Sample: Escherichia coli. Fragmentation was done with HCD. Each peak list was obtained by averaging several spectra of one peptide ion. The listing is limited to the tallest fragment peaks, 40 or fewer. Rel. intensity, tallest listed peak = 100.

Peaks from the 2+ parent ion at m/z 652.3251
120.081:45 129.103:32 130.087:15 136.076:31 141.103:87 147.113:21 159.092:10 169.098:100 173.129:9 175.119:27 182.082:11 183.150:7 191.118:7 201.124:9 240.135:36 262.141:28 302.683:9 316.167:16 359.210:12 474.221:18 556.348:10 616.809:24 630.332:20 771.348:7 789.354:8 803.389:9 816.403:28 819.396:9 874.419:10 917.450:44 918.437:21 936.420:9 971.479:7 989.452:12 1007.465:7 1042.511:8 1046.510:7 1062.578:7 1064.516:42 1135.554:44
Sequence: APAFTWRPDDK
Reliability: very high
Other candidates: -
Elemental formula: C60H86N16O17
Matched intensity: 70%
Backbone bonds with an ion: 8 of 10
Protein: Ferrichrome outer membrane transporter/phage receptor (fhuA, P06971)
Location: 249-259
Protein's organism: Escherichia coli
Marked peaks:
120.081 45 imm(F)
129.103 32 y1-18
130.087 15 y1-17
136.076 31 ?
141.103 87 a2
147.113 21 y1
159.092 10 imm(W)
169.098 100 b2
173.129 9 ?
175.119 27 ?
182.082 11 ?
183.150 7 ?
191.118 7 ?
201.124 9 ?
240.135 36 b3
262.141 28 y2
302.683 9 ?
316.167 16 internal PAF
359.210 12 ?
474.221 18 y4
556.348 10 ?
616.809 24 y10^2+
630.332 20 ?
771.348 7 ?
789.354 8 ?
803.389 9 ?
816.403 28 y6
819.396 9 ?
874.419 10 ?
917.450 44 y7
918.437 21 ?
936.420 9 ?
971.479 7 ?
989.452 12 ?
1007.465 7 ?
1042.511 8 b9
1046.510 7 y8-18
1062.578 7 ?
1064.516 42 y8
1135.554 44 y9